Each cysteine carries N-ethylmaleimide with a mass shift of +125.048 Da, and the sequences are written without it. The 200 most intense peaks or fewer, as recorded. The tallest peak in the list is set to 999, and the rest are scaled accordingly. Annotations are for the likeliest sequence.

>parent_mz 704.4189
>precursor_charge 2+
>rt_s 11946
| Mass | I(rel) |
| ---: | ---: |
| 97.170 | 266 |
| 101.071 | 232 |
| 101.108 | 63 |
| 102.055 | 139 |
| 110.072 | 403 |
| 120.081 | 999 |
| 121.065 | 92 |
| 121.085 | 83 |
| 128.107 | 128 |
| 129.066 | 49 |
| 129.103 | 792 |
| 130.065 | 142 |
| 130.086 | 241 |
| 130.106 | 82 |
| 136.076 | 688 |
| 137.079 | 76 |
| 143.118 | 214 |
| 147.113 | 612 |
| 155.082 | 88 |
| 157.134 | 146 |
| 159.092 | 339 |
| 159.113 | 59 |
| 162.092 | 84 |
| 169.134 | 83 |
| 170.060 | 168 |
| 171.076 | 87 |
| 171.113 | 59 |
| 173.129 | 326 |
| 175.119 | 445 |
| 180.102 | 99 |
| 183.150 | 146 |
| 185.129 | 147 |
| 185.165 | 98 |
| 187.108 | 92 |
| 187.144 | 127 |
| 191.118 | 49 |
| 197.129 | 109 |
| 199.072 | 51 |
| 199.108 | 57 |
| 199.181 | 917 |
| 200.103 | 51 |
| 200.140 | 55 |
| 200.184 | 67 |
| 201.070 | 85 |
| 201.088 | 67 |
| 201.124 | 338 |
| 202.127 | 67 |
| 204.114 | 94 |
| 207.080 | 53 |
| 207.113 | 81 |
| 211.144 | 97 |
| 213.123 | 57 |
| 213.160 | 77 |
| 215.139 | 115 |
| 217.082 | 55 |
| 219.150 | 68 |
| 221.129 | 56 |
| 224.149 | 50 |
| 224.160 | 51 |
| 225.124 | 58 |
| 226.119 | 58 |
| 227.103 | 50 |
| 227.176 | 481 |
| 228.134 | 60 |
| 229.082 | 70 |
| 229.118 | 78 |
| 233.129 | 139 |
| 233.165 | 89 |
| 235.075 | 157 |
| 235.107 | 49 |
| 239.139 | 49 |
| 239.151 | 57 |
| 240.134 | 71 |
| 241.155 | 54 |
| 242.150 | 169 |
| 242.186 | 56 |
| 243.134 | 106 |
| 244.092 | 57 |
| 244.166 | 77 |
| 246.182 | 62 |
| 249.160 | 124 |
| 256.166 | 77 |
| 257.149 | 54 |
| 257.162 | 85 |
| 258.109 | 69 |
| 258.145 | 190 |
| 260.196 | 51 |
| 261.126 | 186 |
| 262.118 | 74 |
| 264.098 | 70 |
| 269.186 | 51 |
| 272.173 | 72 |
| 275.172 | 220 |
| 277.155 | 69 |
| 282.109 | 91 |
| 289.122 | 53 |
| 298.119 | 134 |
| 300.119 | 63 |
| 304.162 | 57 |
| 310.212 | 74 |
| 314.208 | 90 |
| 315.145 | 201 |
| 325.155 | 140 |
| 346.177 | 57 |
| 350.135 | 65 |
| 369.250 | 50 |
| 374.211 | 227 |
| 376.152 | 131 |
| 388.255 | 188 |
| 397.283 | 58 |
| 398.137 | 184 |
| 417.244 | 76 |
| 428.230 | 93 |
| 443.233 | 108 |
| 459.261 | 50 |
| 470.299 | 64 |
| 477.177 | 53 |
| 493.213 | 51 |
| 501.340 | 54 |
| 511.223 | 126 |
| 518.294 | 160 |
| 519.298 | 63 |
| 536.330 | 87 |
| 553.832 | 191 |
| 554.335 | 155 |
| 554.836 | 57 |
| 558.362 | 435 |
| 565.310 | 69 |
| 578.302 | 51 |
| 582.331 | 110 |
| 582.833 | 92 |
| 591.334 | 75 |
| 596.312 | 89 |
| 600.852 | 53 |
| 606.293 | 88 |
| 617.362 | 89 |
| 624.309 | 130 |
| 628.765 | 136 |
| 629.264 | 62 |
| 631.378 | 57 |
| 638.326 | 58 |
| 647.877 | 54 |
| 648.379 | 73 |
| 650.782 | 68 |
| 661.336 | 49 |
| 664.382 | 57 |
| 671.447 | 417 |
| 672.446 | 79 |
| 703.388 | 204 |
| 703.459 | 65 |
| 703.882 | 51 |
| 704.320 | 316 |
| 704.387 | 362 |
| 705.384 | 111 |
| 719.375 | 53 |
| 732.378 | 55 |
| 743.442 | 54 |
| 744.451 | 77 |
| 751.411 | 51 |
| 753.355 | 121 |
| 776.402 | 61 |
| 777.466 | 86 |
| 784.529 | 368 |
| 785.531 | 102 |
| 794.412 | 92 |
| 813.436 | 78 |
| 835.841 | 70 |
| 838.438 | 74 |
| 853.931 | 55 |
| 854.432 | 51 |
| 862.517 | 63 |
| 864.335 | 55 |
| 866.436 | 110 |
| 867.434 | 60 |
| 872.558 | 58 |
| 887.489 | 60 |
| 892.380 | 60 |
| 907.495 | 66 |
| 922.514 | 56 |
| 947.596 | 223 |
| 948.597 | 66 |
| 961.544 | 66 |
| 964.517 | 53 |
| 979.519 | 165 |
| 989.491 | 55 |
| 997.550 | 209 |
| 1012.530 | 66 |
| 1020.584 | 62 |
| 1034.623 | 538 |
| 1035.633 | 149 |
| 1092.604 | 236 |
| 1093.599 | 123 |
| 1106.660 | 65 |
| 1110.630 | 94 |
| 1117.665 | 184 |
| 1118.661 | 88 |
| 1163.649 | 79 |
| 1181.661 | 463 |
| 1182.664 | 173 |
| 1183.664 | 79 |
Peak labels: imm. Q = 101.071; imm. K = 101.108; y1-H2O = 129.103; y1-NH3 = 130.086; y1-H2O 13C = 130.106; imm. Y = 136.076; imm. Y 13C = 137.079; y1 = 147.113; a2 = 199.181; a2 13C = 200.184; b2 = 227.176; y2-H2O = 257.162; y2-NH3 = 258.145; y2 = 275.172; b3-CH4SO = 310.212; b3 = 374.211; y3 = 388.255; internal ILGL = 397.283; internal M(ox)SY = 398.137; b4-H2O = 443.233; y4 = 501.340; internal IM(ox)SY = 511.223; y5 = 558.362; y10-H2O^2 = 582.331; y10-H2O^2 13C = 582.833; y10^2 = 591.334; a5 = 596.312; b5-H2O = 606.293; b5 = 624.309; y11^2 = 647.877; y11^2 13C = 648.379; y6 = 671.447; y6 13C = 672.446; b6-H2O = 719.375; y7 = 784.529; y7 13C = 785.531; b8 = 907.495; y8 = 947.596; y8 13C = 948.597; b9 = 1020.584; y9 = 1034.623; y9 13C = 1035.633; y10-CH4SO = 1117.665; y10-CH4SO 13C = 1118.661; y10-H2O = 1163.649; y10 = 1181.661; y10 13C = 1182.664; y10 13C2 = 1183.664
Call: IIM(ox)SYILGLIQK (99%)
PTMs: oxidation on M3
Formula: C66H114N14O17S
Calculated monoisotopic mass: 1406.8207 Da
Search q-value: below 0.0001
Protein: Condensin complex subunit 1 (Cap-D2, Q9VAJ1)
Neutral mass: 1406.823 Da

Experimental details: Sample: Drosophila melanogaster. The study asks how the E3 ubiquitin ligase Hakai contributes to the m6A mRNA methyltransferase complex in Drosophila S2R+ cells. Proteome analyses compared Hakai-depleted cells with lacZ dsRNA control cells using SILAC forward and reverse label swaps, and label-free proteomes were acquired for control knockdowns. Conditions of this sample: strain: S2R+; material: cells; genotype: control knockdown (lacZ dsRNA). Cleaved with trypsin. MS2 spectra: HCD, acquired on Q Exactive Plus.